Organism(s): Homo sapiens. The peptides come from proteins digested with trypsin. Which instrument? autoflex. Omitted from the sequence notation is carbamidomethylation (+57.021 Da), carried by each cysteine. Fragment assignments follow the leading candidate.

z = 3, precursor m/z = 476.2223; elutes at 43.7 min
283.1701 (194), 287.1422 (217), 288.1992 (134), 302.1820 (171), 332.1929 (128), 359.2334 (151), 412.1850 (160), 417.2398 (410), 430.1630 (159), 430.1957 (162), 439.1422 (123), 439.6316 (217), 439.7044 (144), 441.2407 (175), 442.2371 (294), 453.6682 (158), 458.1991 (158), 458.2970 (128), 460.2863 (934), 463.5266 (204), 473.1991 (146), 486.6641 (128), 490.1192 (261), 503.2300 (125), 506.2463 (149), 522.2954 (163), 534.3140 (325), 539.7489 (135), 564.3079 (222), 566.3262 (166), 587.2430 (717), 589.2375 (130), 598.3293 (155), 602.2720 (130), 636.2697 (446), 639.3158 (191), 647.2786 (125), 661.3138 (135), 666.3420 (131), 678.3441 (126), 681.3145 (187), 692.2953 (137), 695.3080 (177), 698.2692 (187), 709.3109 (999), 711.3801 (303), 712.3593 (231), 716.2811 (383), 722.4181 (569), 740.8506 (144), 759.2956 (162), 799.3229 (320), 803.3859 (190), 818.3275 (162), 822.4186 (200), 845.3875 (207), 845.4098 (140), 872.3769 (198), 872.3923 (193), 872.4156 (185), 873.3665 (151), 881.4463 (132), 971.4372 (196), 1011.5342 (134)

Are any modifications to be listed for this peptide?
No, there is none to report.

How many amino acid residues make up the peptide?
Its length is 11 residues.

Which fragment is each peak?
y2 (288.1992), y3 (417.2398), y4 (564.3079), y5 (711.3801), b4 (458.1991), b5 (587.2430), b6 (716.2811), y6-H2O (822.4186), b6-H2O (698.2692)

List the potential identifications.
RGDEEEFFEIR
Estimated probability: 0.99
Also possible: n/a

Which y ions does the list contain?
y2, y3, y4 and y5.